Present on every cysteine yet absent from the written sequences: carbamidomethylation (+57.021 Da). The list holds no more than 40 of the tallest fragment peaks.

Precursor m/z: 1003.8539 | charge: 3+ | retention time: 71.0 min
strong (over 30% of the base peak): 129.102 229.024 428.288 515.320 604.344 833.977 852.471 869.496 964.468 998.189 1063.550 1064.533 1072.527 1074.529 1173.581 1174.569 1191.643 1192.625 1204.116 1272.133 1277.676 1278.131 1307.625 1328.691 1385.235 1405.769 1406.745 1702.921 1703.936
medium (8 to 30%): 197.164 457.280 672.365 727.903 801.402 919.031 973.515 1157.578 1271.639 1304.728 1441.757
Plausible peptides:
#1 KSQIFSTASDNQPTVTIKVYEGERPLT	90%
Modifications: none | Elemental formula: C132H213N35O45 | Explained intensity: 32% | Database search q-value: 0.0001 | Taxon: Homo sapiens | Precursor neutral mass: 3008.540 Da | Residues the ladder does not order: K1-I4, S6-Q12, P13-V15, G22-T27
Ion assignments: 457.280 [b4]; 604.344 [b5]; 672.365 [y6]; 801.402 [y7]; 964.468 [y8]; 998.189 [parent-NH3(3+)]; 1063.550 [y9]; 1191.643 [y10]; 1304.728 [y11]; 1307.625 [b12]; 1405.769 [y12]; 1702.921 [y15]; 1703.936 [y15 M+1]
Probable second peptide in the scan: KLIIVEGCQRQGAIVAVTGDGVNDSPALK (3+, m/z 1003.54): 428.288 [y4]; 515.320 [y5]; 1072.527 [y11]; 1173.581 [y12]

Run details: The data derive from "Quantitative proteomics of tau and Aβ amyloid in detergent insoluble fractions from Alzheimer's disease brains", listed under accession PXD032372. Origin (species): Homo sapiens. Protease for the digest: Lys-N. The fragmentation method was HCD, and the measurements were made on Orbitrap Eclipse.